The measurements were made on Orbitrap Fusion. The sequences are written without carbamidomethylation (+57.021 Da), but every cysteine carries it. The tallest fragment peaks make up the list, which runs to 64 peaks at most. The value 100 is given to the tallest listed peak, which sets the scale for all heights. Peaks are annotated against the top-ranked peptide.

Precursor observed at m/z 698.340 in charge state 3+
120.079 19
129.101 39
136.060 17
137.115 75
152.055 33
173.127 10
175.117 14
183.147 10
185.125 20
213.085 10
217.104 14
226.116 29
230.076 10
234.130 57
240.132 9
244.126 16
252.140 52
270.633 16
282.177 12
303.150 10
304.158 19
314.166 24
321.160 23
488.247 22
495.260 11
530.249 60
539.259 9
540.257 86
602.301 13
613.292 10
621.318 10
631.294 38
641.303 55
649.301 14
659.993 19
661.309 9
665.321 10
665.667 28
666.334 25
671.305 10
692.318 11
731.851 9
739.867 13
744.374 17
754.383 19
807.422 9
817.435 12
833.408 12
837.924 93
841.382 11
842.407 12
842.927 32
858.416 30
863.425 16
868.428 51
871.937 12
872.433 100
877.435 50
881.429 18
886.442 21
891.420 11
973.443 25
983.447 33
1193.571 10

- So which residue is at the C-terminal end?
  R, arginine.

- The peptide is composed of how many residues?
  Its length is 17 residues.

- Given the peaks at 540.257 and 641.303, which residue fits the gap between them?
  Gap of 101.046 observed, consistent with residue mass 101.048 for threonine (T).

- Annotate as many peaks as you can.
  y1 = 185.125, y2 = 314.166, y4 = 540.257, y4++ = 270.633, y5 = 641.303, y5++ = 321.160, y6 = 754.383, y7 = 868.428, y8 = 983.447, y10 = 1193.571, y12++ = 739.867, y14++ = 837.924, y16+++ = 659.993, b2 = 252.140, y15-H3PO4++ = 872.433, b2-H2O = 234.130, b11-H3PO4++ = 621.318, precursor-H3PO4+++ = 665.667, precursor-H2O+++ = 692.318, DN internal = 230.076

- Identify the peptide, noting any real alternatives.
  DK[Label:13C(6)15N(2)]S[Phospho]PVREPIDNLTPEER[Label:13C(6)15N(4)]
Chance of being right: 0.99